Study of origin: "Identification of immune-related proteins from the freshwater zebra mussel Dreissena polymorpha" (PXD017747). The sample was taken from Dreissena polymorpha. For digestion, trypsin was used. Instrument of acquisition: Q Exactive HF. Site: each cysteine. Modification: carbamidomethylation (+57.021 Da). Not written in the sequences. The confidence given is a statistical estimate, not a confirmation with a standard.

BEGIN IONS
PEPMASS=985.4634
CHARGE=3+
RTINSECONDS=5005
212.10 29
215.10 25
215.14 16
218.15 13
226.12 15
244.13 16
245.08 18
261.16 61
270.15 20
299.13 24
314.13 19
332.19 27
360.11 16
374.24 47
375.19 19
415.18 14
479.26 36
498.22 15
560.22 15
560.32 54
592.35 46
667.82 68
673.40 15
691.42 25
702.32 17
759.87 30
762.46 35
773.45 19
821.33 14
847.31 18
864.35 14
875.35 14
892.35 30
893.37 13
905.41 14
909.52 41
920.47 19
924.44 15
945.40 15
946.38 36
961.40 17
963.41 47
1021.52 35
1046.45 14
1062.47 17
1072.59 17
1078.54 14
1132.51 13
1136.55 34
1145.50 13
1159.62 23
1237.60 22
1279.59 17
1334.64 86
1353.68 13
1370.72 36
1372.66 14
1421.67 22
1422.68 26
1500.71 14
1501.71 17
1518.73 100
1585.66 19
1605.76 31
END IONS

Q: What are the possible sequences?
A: VDEDTFNAAVSSLSPSPTDTCSLWLNK (99%)

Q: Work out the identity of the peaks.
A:
- y13, 1518.73
- y11, 1334.64
- y11^2, 667.82
- y2, 261.16
- y4, 560.32
- y3, 374.24
- b9, 963.41
- b9-17, 946.38
- y8, 1021.52
- y9, 1136.55
- y14, 1605.76
- y13^2, 759.87
- y12 iso1, 1422.68
- b2, 215.10
- y12, 1421.67
- y10, 1237.60
- y7, 920.47
- internal-SSLS, 375.19
- internal-PTD, 314.13
- internal-DE, 245.08
- b10, 1062.47
- y13-17, 1501.71
- y2-17, 244.13
- internal-DED, 360.11
- b9-18, 945.40
- internal-PSPTD, 498.22
- b5, 560.22
- y5, 673.40
- b7, 821.33
- b8-17, 875.35
- y13-18, 1500.71
- internal-PTDT, 415.18

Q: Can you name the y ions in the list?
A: y2, y3, y4, y5, y7, y8, y9, y10, y11, y12, y13 and y14.